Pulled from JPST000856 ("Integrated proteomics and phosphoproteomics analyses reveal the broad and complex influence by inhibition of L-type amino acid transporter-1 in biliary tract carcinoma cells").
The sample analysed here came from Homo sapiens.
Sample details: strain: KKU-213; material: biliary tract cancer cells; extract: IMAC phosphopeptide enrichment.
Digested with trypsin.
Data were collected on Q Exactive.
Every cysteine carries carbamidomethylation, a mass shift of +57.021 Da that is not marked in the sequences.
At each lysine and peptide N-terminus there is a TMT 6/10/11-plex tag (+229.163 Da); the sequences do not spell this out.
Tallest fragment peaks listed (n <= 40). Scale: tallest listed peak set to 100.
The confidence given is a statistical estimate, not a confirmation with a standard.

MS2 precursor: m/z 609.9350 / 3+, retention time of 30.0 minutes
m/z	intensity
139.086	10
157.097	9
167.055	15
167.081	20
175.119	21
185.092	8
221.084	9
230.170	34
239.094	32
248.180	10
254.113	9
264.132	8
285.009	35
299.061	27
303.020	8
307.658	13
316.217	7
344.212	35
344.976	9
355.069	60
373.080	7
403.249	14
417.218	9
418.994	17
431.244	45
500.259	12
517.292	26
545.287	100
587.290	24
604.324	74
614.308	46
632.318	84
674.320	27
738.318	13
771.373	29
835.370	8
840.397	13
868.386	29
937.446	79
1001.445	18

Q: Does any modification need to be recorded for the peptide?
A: Yes, the peptide is modified: phosphorylation on S7 and oxidation on M11.

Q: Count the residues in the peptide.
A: 14 residues in total.

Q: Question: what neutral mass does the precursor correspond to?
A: The neutral mass is 1826.783 Da, from (m/z − 1.00728) × 3.

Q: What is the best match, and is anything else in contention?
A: NSNSPPS(+79.97)PSSM(+15.99)NQR, probability 0.90; alternatively NSNS(+79.97)PPSPSSM(+15.99)NQR, probability 0.05
The peaks do not settle the modification site.

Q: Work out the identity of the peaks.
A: 157.10 is SP-CO internal; 167.08 is SP-H2O internal; 175.12 is y1; 185.09 is SP internal; 230.17 is tag ion; 316.22 is a1; 344.21 is b1; 403.25 is a2; 417.22 is y3; 431.24 is b2; 500.26 is y4-CH4SO; 517.29 is a3; 545.29 is b3; 587.29 is y5-CH4SO; 604.32 is a4; 614.31 is b4-H2O; 632.32 is b4; 674.32 is y6-CH4SO; 738.32 is y6; 771.37 is y7-CH4SO; 835.37 is y7; 1001.45 is y9-H3PO4